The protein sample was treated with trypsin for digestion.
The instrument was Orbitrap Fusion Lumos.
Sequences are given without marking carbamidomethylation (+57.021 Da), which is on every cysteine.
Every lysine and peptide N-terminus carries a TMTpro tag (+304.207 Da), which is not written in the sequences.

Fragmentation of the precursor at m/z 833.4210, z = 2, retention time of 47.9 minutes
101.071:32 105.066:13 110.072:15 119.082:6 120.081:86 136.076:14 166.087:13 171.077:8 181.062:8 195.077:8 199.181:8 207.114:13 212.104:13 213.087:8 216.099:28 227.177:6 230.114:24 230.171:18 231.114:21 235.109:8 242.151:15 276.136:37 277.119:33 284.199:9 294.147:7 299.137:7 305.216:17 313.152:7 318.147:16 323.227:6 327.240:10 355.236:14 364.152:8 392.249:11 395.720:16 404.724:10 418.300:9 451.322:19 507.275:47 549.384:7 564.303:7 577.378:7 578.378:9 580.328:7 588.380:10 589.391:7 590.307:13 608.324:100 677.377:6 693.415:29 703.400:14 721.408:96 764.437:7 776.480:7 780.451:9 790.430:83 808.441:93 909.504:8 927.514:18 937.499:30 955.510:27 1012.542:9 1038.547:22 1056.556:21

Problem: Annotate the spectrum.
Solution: 101.07 -> immonium Q; 120.08 -> immonium F; 166.09 -> y1; 207.11 -> internal SF-CO; 212.10 -> internal TQ-H2O; 216.10 -> internal SQ; 230.11 -> internal TQ; 235.11 -> internal SF; 276.14 -> y2-H2O; 277.12 -> y2-NH3; 294.15 -> y2; 305.22 -> cleaved tag; 364.15 -> y3-NH3; 392.25 -> b1; 507.28 -> b2; 580.33 -> a3; 590.31 -> b3-H2O; 608.32 -> b3; 693.42 -> a4; 703.40 -> b4-H2O; 721.41 -> b4; 780.45 -> a5; 790.43 -> b5-H2O; 808.44 -> b5; 927.51 -> a6; 937.50 -> b6-H2O; 955.51 -> b6; 1038.55 -> b7-H2O; 1056.56 -> b7

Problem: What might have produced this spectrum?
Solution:
1. SDTISFTQTSQF (confidence 99%)